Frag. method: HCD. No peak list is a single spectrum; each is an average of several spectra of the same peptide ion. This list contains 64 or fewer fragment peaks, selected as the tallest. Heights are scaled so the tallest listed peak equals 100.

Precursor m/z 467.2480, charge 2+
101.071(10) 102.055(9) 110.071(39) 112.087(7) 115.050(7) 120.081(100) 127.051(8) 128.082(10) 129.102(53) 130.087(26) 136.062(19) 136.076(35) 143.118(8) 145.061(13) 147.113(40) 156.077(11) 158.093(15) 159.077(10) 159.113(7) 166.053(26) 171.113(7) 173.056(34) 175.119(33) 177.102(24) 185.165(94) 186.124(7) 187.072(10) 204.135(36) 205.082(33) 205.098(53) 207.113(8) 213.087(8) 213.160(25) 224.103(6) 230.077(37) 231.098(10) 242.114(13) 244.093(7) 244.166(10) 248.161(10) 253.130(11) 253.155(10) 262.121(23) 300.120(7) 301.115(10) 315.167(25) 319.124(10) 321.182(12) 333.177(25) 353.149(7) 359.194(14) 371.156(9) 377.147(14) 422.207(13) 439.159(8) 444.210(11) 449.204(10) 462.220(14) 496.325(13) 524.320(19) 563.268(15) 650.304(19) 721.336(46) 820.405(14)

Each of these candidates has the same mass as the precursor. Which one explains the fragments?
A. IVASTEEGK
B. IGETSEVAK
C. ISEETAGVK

(A)
Ion matches (b and y): 9 for A, 3 for B and 2 for C.

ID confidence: very high
Annotated peaks: [(147.11, "y1"), (204.14, "y2"), (333.18, "y3"), (462.22, "y4"), (563.27, "y5"), (650.30, "y6"), (721.34, "y7"), (820.41, "y8"), (213.16, "b2"), (129.10, "y1-H2O"), (130.09, "y1-NH3"), (186.12, "y2-H2O"), (315.17, "y3-H2O"), (444.21, "y4-H2O"), (185.17, "a2"), (359.19, "int. VAST"), (102.06, "E immonium")]